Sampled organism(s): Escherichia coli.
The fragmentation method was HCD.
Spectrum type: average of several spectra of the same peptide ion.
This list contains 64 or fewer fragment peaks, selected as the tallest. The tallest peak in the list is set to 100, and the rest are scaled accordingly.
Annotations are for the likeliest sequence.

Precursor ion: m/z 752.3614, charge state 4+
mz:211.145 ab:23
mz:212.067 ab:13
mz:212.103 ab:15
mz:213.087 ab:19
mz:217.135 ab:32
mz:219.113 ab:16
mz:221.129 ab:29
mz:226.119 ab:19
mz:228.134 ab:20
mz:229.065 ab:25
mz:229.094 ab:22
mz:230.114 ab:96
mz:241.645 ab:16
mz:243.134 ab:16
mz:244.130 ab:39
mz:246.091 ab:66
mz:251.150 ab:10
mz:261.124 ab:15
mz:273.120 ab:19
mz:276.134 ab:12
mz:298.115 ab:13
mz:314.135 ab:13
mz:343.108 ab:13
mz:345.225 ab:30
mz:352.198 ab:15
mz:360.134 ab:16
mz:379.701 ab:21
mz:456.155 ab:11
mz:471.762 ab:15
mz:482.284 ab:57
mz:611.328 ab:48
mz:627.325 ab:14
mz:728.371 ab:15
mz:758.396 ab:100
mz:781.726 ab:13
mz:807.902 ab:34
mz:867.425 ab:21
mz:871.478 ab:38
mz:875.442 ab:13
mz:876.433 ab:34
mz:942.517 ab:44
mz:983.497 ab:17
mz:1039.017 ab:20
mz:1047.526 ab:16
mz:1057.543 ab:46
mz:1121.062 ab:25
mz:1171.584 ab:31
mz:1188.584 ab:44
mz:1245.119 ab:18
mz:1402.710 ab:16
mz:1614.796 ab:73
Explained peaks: y3 at 345.23, y4 at 482.28, y4 2+ at 241.65, y5 at 611.33, y6 at 758.40, y6 2+ at 379.70, y7 at 871.48, y8 at 942.52, y8 2+ at 471.76, y9 at 1057.54, y10 at 1188.58, y12 at 1402.71, y14 at 1614.80, y14 2+ at 807.90, y15 2+ at 876.43, y17 2+ at 983.50, y18 2+ at 1047.53, y19 2+ at 1121.06, y20 2+ at 1171.58, y21 2+ at 1245.12, b2 at 246.09, b3 at 360.13, y15-H2O 2+ at 867.43, y18-NH3 2+ at 1039.02, b2-NH3 at 229.07, b3-NH3 at 343.11, int. QT-H2O at 212.10, int. PD at 213.09, int. AF at 219.11, int. NN at 229.09, int. QT at 230.11, int. LH at 251.15, int. NSA at 273.12, int. FQ at 276.13, int. PDT at 314.14, int. TLH at 352.20
Call: MNNSAFTFQTLHPDTIMDALFEHGIR 0.99
Modifications: none | Chemical formula: C133H200N36O40S2 | Monoisotopic mass: 3005.4164 Da | Cleavages seen: 18 of 25 | Protein: Stress response kinase A (srkA, P0C0K3) | Position in protein: 1-26 | Taxon: Escherichia coli